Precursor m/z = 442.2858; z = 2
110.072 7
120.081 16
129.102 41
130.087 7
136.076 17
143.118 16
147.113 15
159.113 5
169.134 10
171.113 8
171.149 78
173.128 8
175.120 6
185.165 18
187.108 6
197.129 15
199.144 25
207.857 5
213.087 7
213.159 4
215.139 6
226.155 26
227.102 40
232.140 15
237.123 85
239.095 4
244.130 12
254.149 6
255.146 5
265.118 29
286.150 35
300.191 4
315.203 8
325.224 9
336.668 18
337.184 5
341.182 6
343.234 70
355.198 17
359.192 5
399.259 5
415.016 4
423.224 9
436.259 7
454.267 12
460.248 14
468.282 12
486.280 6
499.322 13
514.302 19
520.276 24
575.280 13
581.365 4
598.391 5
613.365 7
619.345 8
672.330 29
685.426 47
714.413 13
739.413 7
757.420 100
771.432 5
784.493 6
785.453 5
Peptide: VVSVGVPVK (confidence 99%)
Monoisotopic mass: 882.5539 Da | Precursor mass error: +3.6 ppm | Share of listed intensity explained: 31% | Bonds covered: 6 of 8 | Source protein: Alanine--tRNA ligase (ALA1, A0A2J8DPF8) | Position in protein: 692-700 | Measured neutral mass: 882.557 Da
Explained peaks:
129.10,y1-H2O
130.09,y1-NH3
147.11,y1
171.15,a2
199.14,b2
244.13,int(SVG)
254.15,int(GVP)
325.22,y3-H2O
343.23,y3
499.32,y5
581.37,y6-NH3
598.39,y6
685.43,y7
784.49,y8

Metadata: The protease here was trypsin. The instrument in this experiment was Q Exactive; ions were fragmented by HCD.